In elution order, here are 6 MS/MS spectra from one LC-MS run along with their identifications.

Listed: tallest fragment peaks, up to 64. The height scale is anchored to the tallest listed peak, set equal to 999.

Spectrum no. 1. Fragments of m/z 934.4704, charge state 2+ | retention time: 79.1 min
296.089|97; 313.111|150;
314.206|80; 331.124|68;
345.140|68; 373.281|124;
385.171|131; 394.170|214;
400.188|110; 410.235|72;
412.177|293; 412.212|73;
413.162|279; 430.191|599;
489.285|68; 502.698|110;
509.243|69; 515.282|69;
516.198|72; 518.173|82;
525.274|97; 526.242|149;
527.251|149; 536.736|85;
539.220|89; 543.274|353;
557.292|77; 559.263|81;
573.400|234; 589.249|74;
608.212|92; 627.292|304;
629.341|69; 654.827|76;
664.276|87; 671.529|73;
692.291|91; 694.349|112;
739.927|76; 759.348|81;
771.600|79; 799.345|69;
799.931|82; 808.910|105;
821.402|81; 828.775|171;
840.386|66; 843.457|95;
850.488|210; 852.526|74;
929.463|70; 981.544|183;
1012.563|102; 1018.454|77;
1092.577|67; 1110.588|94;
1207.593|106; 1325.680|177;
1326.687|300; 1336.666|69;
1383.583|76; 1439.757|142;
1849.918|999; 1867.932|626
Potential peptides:
  QDSVITDQMNYSLLLK (0.99)
Formula: C81H134N20O28S
Calculated monoisotopic mass: 1866.9397 Da
Assignments:
296.089|97 (unknown); 313.111|150 (b3-H2O+);
314.206|80 (internal VIT); 331.124|68 (b3+);
345.140|68 (internal TDQ); 373.281|124 (y3+);
385.171|131 (unknown); 394.170|214 (unknown);
400.188|110 (unknown); 410.235|72 (unknown);
412.177|293 (b4-H2O+); 412.212|73 (unknown);
413.162|279 (b4-NH3+); 430.191|599 (b4+);
489.285|68 (unknown); 502.698|110 (unknown);
509.243|69 (unknown); 515.282|69 (a5+);
516.198|72 (unknown); 518.173|82 (unknown);
525.274|97 (b5-H2O+); 526.242|149 (b5-NH3+);
527.251|149 (unknown); 536.736|85 (unknown);
539.220|89 (unknown); 543.274|353 (b5+);
557.292|77 (unknown); 559.263|81 (unknown);
573.400|234 (y5+); 589.249|74 (unknown);
608.212|92 (unknown); 627.292|304 (b6-NH3+);
629.341|69 (unknown); 654.827|76 (y11-NH3++);
664.276|87 (unknown); 671.529|73 (unknown);
692.291|91 (unknown); 694.349|112 (unknown);
739.927|76 (unknown); 759.348|81 (b7+);
771.600|79 (unknown); 799.345|69 (unknown);
799.931|82 (unknown); 808.910|105 (unknown);
821.402|81 (unknown); 828.775|171 (unknown);
840.386|66 (unknown); 843.457|95 (unknown);
850.488|210 (y7+); 852.526|74 (unknown);
929.463|70 (unknown); 981.544|183 (y8+);
1012.563|102 (unknown); 1018.454|77 (b9+);
1092.577|67 (y9-NH3+); 1110.588|94 (unknown);
1207.593|106 (y10-NH3+); 1325.680|177 (y11+);
1326.687|300 (unknown); 1336.666|69 (unknown);
1383.583|76 (unknown); 1439.757|142 (unknown);
1849.918|999 (unknown); 1867.932|626 (precursor+)

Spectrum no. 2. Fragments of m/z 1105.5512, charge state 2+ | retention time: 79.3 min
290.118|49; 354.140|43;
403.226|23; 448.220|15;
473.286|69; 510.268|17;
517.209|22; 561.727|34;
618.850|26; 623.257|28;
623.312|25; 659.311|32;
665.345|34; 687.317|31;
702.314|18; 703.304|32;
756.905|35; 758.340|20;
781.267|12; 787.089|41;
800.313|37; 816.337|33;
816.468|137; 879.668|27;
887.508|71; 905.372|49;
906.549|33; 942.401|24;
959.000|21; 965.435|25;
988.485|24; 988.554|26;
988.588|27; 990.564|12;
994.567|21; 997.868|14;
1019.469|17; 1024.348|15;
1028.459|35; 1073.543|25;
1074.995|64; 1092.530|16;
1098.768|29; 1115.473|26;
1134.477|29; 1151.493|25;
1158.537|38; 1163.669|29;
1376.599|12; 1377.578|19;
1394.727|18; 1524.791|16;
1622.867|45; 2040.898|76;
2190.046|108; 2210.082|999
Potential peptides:
  NPSAM[+15.9949]AVESFTATAPFVQIGR (0.90)
Formula: C97H152N26O31S
Calculated monoisotopic mass: 2209.0838 Da
Assignments:
290.118|49 (unknown); 354.140|43 (unknown);
403.226|23 (unknown); 448.220|15 (unknown);
473.286|69 (y4+); 510.268|17 (unknown);
517.209|22 (b5+); 561.727|34 (unknown);
618.850|26 (unknown); 623.257|28 (unknown);
623.312|25 (b7-CH4SO+); 659.311|32 (unknown);
665.345|34 (unknown); 687.317|31 (b7+);
702.314|18 (unknown); 703.304|32 (unknown);
756.905|35 (unknown); 758.340|20 (unknown);
781.267|12 (unknown); 787.089|41 (unknown);
800.313|37 (unknown); 816.337|33 (unknown);
816.468|137 (y7+); 879.668|27 (unknown);
887.508|71 (y8+); 905.372|49 (unknown);
906.549|33 (unknown); 942.401|24 (unknown);
959.000|21 (unknown); 965.435|25 (unknown);
988.485|24 (unknown); 988.554|26 (y9+);
988.588|27 (unknown); 990.564|12 (unknown);
994.567|21 (unknown); 997.868|14 (unknown);
1019.469|17 (unknown); 1024.348|15 (unknown);
1028.459|35 (unknown); 1073.543|25 (precursor-CH4SO++);
1074.995|64 (unknown); 1092.530|16 (unknown);
1098.768|29 (unknown); 1115.473|26 (unknown);
1134.477|29 (b11-NH3+); 1151.493|25 (b11+);
1158.537|38 (b12-CH4SO+); 1163.669|29 (unknown);
1376.599|12 (b14-H2O+); 1377.578|19 (b14-NH3+);
1394.727|18 (y13+); 1524.791|16 (unknown);
1622.867|45 (y15+); 2040.898|76 (unknown);
2190.046|108 (unknown); 2210.082|999 (precursor+)

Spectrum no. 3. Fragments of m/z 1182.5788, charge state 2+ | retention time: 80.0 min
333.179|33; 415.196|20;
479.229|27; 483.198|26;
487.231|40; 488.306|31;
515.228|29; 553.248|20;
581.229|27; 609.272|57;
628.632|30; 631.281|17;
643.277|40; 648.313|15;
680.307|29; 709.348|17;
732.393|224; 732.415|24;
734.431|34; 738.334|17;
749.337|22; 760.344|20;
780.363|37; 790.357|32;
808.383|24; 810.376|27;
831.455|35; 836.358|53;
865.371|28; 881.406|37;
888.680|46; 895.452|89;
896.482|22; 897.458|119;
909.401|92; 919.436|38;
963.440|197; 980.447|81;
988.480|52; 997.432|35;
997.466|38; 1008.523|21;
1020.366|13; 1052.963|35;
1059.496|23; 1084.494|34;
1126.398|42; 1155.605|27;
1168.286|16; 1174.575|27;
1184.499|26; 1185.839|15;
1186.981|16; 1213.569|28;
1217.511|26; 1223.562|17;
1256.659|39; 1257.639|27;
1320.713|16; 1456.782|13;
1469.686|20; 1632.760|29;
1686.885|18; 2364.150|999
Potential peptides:
  FVSGSMAGATAQTFIYPM[+15.9949]EVLK (0.90)
Formula: C107H166N24O32S2
Calculated monoisotopic mass: 2363.1541 Da
Assignments:
333.179|33 (unknown); 415.196|20 (unknown);
479.229|27 (unknown); 483.198|26 (unknown);
487.231|40 (unknown); 488.306|31 (y4+);
515.228|29 (unknown); 553.248|20 (unknown);
581.229|27 (unknown); 609.272|57 (b6+);
628.632|30 (unknown); 631.281|17 (unknown);
643.277|40 (unknown); 648.313|15 (unknown);
680.307|29 (b7+); 709.348|17 (unknown);
732.393|224 (y6+); 732.415|24 (unknown);
734.431|34 (unknown); 738.334|17 (unknown);
749.337|22 (unknown); 760.344|20 (unknown);
780.363|37 (unknown); 790.357|32 (b9-H2O+);
808.383|24 (unknown); 810.376|27 (unknown);
831.455|35 (y7-CH4SO+); 836.358|53 (unknown);
865.371|28 (unknown); 881.406|37 (unknown);
888.680|46 (unknown); 895.452|89 (y7+);
896.482|22 (unknown); 897.458|119 (unknown);
909.401|92 (b10+); 919.436|38 (unknown);
963.440|197 (unknown); 980.447|81 (b11+);
988.480|52 (unknown); 997.432|35 (unknown);
997.466|38 (unknown); 1008.523|21 (y8+);
1020.366|13 (unknown); 1052.963|35 (unknown);
1059.496|23 (y20++); 1084.494|34 (unknown);
1126.398|42 (unknown); 1155.605|27 (y9+);
1168.286|16 (unknown); 1174.575|27 (unknown);
1184.499|26 (unknown); 1185.839|15 (unknown);
1186.981|16 (unknown); 1213.569|28 (unknown);
1217.511|26 (unknown); 1223.562|17 (unknown);
1256.659|39 (y10+); 1257.639|27 (unknown);
1320.713|16 (y11-CH4SO+); 1456.782|13 (unknown);
1469.686|20 (b15+); 1632.760|29 (b16+);
1686.885|18 (unknown); 2364.150|999 (precursor+)

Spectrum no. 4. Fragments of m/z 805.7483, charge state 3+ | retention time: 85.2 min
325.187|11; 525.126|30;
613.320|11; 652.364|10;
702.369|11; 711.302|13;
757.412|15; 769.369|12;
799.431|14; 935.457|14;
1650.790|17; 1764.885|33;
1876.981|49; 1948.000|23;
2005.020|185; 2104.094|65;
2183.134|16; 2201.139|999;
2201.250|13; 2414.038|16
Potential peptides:
  DVPVGAIIC[+57.0215]ITVDKPEDVEAFK (0.90)
Formula: C108H175N25O35S
Calculated monoisotopic mass: 2414.2403 Da
Assignments:
325.187|11 (internal PVGA); 525.126|30 (unknown);
613.320|11 (unknown); 652.364|10 (b7+);
702.369|11 (unknown); 711.302|13 (unknown);
757.412|15 (unknown); 769.369|12 (unknown);
799.431|14 (unknown); 935.457|14 (unknown);
1650.790|17 (y14+); 1764.885|33 (unknown);
1876.981|49 (unknown); 1948.000|23 (y17+);
2005.020|185 (y18+); 2104.094|65 (y19+);
2183.134|16 (y20-H2O+); 2201.139|999 (y20+);
2201.250|13 (unknown); 2414.038|16 (unknown)

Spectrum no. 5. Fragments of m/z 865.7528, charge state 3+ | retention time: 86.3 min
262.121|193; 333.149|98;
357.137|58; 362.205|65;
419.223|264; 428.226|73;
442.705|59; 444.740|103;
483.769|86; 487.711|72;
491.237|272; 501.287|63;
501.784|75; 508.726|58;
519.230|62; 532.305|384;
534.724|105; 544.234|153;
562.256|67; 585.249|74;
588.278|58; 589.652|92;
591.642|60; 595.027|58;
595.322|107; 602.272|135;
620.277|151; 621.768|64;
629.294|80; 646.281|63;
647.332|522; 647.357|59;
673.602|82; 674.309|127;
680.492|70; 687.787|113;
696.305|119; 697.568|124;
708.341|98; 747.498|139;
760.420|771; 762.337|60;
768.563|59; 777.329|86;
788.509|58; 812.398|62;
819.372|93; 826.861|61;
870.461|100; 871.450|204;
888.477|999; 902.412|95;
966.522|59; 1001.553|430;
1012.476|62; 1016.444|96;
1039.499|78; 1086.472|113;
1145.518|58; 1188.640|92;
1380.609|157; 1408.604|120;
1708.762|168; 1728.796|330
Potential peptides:
  FNAWTAQTNSASEWLQIDLGSQK (0.99)
Formula: C115H171N31O38
Calculated monoisotopic mass: 2594.2401 Da
Assignments:
262.121|193 (b2+); 333.149|98 (b3+);
357.137|58 (unknown); 362.205|65 (y3+);
419.223|264 (y4+); 428.226|73 (internal WLQ);
442.705|59 (unknown); 444.740|103 (y8++);
483.769|86 (unknown); 487.711|72 (unknown);
491.237|272 (a4+); 501.287|63 (y9++);
501.784|75 (y9++ isotope); 508.726|58 (unknown);
519.230|62 (b4+); 532.305|384 (y5+);
534.724|105 (unknown); 544.234|153 (unknown);
562.256|67 (unknown); 585.249|74 (unknown);
588.278|58 (unknown); 589.652|92 (unknown);
591.642|60 (unknown); 595.027|58 (unknown);
595.322|107 (unknown); 602.272|135 (b5-H2O+);
620.277|151 (b5+); 621.768|64 (unknown);
629.294|80 (unknown); 646.281|63 (unknown);
647.332|522 (y6+); 647.357|59 (unknown);
673.602|82 (unknown); 674.309|127 (unknown);
680.492|70 (unknown); 687.787|113 (unknown);
696.305|119 (unknown); 697.568|124 (unknown);
708.341|98 (unknown); 747.498|139 (unknown);
760.420|771 (y7+); 762.337|60 (unknown);
768.563|59 (unknown); 777.329|86 (unknown);
788.509|58 (unknown); 812.398|62 (unknown);
819.372|93 (b7+); 826.861|61 (unknown);
870.461|100 (y8-H2O+); 871.450|204 (y8-NH3+);
888.477|999 (y8+); 902.412|95 (b8-H2O+);
966.522|59 (unknown); 1001.553|430 (y9+);
1012.476|62 (unknown); 1016.444|96 (b9-H2O+);
1039.499|78 (unknown); 1086.472|113 (unknown);
1145.518|58 (unknown); 1188.640|92 (unknown);
1380.609|157 (a13+); 1408.604|120 (b13+);
1708.762|168 (unknown); 1728.796|330 (unknown)

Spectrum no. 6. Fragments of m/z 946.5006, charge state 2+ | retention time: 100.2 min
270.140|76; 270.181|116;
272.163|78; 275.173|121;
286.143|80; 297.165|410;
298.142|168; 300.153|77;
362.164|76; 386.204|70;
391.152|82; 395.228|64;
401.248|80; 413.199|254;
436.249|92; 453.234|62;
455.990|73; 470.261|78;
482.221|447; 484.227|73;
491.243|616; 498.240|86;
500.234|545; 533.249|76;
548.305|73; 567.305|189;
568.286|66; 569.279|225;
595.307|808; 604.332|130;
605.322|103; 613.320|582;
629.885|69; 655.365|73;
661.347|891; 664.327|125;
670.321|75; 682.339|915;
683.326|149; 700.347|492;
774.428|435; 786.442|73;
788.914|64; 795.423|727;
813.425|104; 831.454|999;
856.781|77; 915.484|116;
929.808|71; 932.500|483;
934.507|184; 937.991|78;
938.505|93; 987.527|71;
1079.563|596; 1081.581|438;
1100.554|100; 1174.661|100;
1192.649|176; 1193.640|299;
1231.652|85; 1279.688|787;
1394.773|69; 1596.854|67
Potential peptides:
  [+42.0106]-AALDSLSLFTGLGLSEQK (0.99)
Formula: C84H138N20O29
Calculated monoisotopic mass: 1890.9939 Da
Assignments:
270.140|76 (unknown); 270.181|116 (a3+);
272.163|78 (unknown); 275.173|121 (y2+);
286.143|80 (unknown); 297.165|410 (unknown);
298.142|168 (unknown); 300.153|77 (internal ALD);
362.164|76 (unknown); 386.204|70 (y3-H2O+);
391.152|82 (unknown); 395.228|64 (unknown);
401.248|80 (unknown); 413.199|254 (b4+);
436.249|92 (unknown); 453.234|62 (unknown);
455.990|73 (unknown); 470.261|78 (unknown);
482.221|447 (b5-H2O+); 484.227|73 (unknown);
491.243|616 (y4+); 498.240|86 (unknown);
500.234|545 (b5+); 533.249|76 (unknown);
548.305|73 (unknown); 567.305|189 (unknown);
568.286|66 (unknown); 569.279|225 (unknown);
595.307|808 (b6-H2O+); 604.332|130 (y5+);
605.322|103 (unknown); 613.320|582 (b6+);
629.885|69 (unknown); 655.365|73 (unknown);
661.347|891 (y6+); 664.327|125 (unknown);
670.321|75 (unknown); 682.339|915 (b7-H2O+);
683.326|149 (unknown); 700.347|492 (b7+);
774.428|435 (y7+); 786.442|73 (unknown);
788.914|64 (y15-H2O++); 795.423|727 (b8-H2O+);
813.425|104 (b8+); 831.454|999 (y8+);
856.781|77 (unknown); 915.484|116 (y9-NH3+);
929.808|71 (unknown); 932.500|483 (y9+);
934.507|184 (unknown); 937.991|78 (precursor-NH3++);
938.505|93 (unknown); 987.527|71 (unknown);
1079.563|596 (y10+); 1081.581|438 (unknown);
1100.554|100 (b11-H2O+); 1174.661|100 (y11-H2O+);
1192.649|176 (y11+); 1193.640|299 (unknown);
1231.652|85 (b12+); 1279.688|787 (y12+);
1394.773|69 (unknown); 1596.854|67 (unknown)

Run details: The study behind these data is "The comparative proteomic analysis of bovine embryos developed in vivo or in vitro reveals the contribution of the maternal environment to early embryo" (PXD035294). The sample material stems from Bos taurus. Protein cleavage by trypsin. Spectra were acquired on timsTOF.